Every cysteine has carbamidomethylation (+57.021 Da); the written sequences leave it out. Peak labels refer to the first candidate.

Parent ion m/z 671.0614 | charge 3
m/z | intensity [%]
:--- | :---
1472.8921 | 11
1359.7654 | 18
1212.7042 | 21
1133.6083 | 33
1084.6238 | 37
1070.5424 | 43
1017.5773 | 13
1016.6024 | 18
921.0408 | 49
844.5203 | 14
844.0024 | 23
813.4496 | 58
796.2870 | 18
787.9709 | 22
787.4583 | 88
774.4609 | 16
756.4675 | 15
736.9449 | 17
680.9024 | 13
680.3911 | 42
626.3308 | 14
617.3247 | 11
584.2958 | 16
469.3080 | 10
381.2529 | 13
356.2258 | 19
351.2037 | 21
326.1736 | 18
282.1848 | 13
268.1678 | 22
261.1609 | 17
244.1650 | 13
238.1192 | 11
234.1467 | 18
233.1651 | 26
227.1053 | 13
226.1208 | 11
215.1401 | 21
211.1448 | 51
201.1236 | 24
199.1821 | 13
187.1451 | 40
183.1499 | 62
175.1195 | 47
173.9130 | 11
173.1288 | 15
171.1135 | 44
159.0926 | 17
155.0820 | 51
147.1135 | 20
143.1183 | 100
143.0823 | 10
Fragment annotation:
a2: 143.1183
y1: 147.1135
b2: 171.1135
y2: 234.1467
internal GPL: 268.1678
y12++: 680.3911
y13++: 736.9449
y7: 756.4675
y14++: 787.4583
y15++: 844.0024
y17++: 921.0408
y11: 1212.7042
y12: 1359.7654
Best hit: AVGPLTLFQATRPLLQASK (secure)
PTMs: none
Calculated mass: 2010.1626 Da
Precursor error: -0.1 ppm
Cleavages seen: 9 of 18
Observed mass: 2010.162 Da
Cleavage: one end was not made by the enzyme
Order taken from the database: A1-V2, G3-P4, Q9-R12, P13-A17

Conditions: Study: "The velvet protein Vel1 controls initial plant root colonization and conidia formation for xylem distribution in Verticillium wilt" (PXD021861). The sample analysed here came from Verticillium dahliae JR2. Sample conditions: strain: JR2; material: mycelium; medium: potato dextrose medium; time: 72 h growth; extract: GFP-Trap affinity pull-down. Protease used: trypsin. For these measurements the instrument was Q Exactive HF. Charge deconvolution was applied to those fragments whose charge was readable.